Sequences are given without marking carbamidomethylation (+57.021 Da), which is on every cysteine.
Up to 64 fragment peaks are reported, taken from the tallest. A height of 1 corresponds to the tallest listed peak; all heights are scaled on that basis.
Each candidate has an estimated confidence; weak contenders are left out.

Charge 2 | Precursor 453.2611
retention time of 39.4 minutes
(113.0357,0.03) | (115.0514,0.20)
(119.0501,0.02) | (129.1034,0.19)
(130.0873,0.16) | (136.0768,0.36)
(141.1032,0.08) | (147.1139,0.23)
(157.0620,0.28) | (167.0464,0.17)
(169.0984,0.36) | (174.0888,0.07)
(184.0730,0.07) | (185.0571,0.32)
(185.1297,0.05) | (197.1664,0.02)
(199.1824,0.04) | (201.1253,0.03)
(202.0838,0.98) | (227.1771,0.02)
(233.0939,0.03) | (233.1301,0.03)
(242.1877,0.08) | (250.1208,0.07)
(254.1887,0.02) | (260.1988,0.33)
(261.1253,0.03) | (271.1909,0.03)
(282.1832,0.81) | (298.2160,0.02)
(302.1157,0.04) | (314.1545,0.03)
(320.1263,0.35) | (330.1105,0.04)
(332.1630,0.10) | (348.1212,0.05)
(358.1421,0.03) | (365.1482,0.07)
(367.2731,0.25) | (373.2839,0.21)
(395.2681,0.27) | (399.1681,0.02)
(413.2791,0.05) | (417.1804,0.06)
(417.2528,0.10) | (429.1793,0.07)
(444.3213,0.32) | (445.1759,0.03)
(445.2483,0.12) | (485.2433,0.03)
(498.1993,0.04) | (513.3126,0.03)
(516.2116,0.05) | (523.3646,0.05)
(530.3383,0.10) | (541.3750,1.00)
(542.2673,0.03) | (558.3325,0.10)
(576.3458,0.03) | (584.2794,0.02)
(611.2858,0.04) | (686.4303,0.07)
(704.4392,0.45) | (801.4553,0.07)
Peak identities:
y1+ +K 147.11
y2+ +L 260.20
y3+ +L 373.28
y4+ +A 444.32
y5+ +P 541.38
y5++ 271.19
y6+ +Y 704.44
b2+ +SN 202.08
b3+ +Y 365.15
y1-H2O+ 129.10
y1-NH3+ 130.09
y2-H2O+ 242.19
y7-NH3+ 801.46
b2-H2O+ 184.07
b2-NH3+ 185.06
b3-NH3+ 348.12
b4-NH3+ 445.18
b5-NH3+ 516.21
a2+ 174.09
int PA-CO 141.10
int PA 169.10
int AL 185.13
int LL-CO 199.18
int LL 227.18
int YP-CO 233.13
int YP 261.13
int PAL 282.18
int ALL 298.22
int YPA 332.16
int PALL 395.27
int YPAL 445.25
imm Y 136.08
Best match: SNYPALLK
Posterior probability: 99%
Modified residues: none
Monoisotopic mass: 904.5018 Da
Precursor mass error: +6.4 ppm
Share of listed intensity explained: 74%
Species: Homo sapiens
Measured neutral mass: 904.508 Da

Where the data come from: Organism: Homo sapiens. Precursor fragmentation: HCD.